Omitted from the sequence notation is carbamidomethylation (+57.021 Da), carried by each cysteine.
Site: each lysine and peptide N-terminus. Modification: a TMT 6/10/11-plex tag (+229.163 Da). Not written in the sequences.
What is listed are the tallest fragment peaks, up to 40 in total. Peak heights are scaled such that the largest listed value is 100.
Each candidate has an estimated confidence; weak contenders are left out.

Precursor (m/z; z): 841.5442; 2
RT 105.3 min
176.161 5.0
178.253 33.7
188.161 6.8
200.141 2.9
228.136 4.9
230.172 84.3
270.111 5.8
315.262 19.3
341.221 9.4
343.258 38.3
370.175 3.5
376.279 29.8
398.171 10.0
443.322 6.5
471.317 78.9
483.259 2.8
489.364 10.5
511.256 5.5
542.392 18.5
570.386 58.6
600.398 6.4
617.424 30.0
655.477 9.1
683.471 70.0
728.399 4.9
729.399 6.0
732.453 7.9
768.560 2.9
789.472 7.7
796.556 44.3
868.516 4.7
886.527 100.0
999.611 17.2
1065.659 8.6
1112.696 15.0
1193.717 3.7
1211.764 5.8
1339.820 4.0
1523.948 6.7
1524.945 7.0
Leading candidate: IQVLLPGDQLK (99%)
Mods: only the fixed ones
Formula: C72[13C]8H138N16[15N]2O20
Theoretical neutral mass: 1681.0544 Da
Bond coverage: 10 of 10
Organism: Desulfitobacterium hafniense
Measured neutral mass: 1681.074 Da
Residues whose order the peaks leave open: none
Fragment matches:
int QV-CO 200.141
int QV 228.136
whole tag 230.172
int PGD 270.111
a1 315.262
int QVL 341.221
b1 343.258
y1 376.279
int PGDQ 398.171
a2 443.322
b2 471.317
y2 489.364
int PGDQL 511.256
a3 542.392
b3 570.386
y3-NH3 600.398
y3 617.424
a4 655.477
b4 683.471
y4 732.453
a5 768.560
y5 789.472
b5 796.556
y6-H2O 868.516
y6 886.527
y7 999.611
b8 1065.659
y8 1112.696
b9 1193.717
y9 1211.764
y10 1339.820

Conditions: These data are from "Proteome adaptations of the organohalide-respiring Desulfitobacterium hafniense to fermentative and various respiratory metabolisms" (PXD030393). Taxonomy: Desulfitobacterium hafniense DCB-2. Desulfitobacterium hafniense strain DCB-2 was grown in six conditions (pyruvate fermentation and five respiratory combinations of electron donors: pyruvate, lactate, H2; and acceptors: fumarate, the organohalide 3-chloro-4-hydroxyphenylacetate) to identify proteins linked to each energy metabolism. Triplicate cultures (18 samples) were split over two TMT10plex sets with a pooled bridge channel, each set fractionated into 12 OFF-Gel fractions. Sample conditions: strain: DCB-2; material: cells; extract: OFF-Gel peptide fraction; fraction: 05. Protease for the digest: trypsin. Spectra from Orbitrap Fusion Lumos, fragmentation method HCD.